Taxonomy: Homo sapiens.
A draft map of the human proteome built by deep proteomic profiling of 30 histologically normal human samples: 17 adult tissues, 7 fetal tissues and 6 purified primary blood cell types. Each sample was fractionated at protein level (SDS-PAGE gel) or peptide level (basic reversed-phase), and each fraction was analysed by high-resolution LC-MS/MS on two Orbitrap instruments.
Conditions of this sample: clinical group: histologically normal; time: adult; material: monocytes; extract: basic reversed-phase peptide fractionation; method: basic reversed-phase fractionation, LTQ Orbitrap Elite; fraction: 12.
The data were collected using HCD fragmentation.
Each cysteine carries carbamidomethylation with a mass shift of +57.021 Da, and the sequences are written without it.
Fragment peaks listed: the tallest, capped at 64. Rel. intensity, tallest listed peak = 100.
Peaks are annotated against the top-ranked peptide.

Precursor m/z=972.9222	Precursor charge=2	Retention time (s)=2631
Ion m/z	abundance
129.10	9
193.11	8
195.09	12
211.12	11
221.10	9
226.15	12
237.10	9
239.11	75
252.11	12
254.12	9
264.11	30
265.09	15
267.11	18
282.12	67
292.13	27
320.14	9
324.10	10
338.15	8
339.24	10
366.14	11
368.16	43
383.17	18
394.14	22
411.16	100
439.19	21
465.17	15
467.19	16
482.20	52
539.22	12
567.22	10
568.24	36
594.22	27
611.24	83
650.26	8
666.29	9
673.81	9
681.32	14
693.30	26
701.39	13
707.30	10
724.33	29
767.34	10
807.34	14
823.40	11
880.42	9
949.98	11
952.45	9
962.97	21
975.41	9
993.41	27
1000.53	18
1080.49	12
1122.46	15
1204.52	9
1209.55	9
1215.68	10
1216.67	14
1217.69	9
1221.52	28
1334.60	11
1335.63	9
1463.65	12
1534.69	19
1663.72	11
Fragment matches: {"y2": 292.13, "y5": 693.30, "y6": 807.34, "y8": 993.41, "y9": 1122.46, "y10": 1221.52, "y11": 1334.60, "y12": 1463.65, "y13": 1534.69, "y14": 1663.72, "b2": 282.12, "b3": 411.16, "b4": 482.20, "b5": 611.24, "b6": 724.33, "b7": 823.40, "y8-H2O": 975.41, "b2-H2O": 264.11, "a2": 254.12, "a3": 383.17, "HT-CO internal": 211.12, "HT-H2O internal": 221.10, "HT internal": 239.11, "NH internal": 252.11, "HE internal": 267.11, "HEA-H2O internal": 320.14, "YC internal": 324.10, "HEA internal": 338.15, "HEAE internal": 467.19}
Best match: (+43.01)-THEAEIVEGENHTYCI 0.99
Chemical formula: C81H121N23O31S
Theoretical neutral mass: 1943.8320 Da
Error: -1.1 ppm
Intensity explained: 61%
Bond coverage: 10 of 15
Protein: Filamin-A (FLNA, P21333)
Position in protein: 2185-2200
Protein's organism: Homo sapiens
Measured neutral mass: 1943.830 Da